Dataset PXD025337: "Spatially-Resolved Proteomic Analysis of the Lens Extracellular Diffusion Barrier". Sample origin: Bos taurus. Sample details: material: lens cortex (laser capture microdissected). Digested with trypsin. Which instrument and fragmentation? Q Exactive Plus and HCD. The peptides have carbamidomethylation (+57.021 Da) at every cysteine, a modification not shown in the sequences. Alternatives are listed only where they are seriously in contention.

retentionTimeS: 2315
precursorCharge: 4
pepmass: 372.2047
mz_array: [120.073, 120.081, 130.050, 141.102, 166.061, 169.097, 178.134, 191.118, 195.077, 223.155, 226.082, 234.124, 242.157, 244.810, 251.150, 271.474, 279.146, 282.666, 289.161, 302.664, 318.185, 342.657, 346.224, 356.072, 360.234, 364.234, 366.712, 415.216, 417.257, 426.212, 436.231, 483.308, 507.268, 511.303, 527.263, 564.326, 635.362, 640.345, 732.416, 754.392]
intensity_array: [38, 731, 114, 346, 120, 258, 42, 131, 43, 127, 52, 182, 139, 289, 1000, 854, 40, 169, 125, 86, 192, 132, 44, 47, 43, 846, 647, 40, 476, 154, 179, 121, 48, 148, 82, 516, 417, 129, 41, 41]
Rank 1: LHLFENPAFGGRK (very strong)
Modified residues: none
Formula: C69H104N20O17
Theoretical neutral mass: 1484.7888 Da
Error: +0.6 ppm
Intensity explained: 73%
Bond coverage: 9 of 12
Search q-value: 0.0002
Source protein: Beta-crystallin B3 (CRYBB3, P19141)
Neutral mass: 1484.790 Da
Peak labels: 120.081 [immonium F], 141.102 [int(PA-CO)], 169.097 [int(PA)], 223.155 [a2], 244.810 [y7+++], 251.150 [b2], 282.666 [y5++], 318.185 [y6++], 346.224 [b3-H2O], 360.234 [y3], 364.234 [b3], 366.712 [y7++], 415.216 [y8-NH3++], 417.257 [y4], 483.308 [a4], 511.303 [b4], 527.263 [int(HLFE)], 564.326 [y5], 635.362 [y6], 640.345 [b5], 732.416 [y7], 754.392 [b6]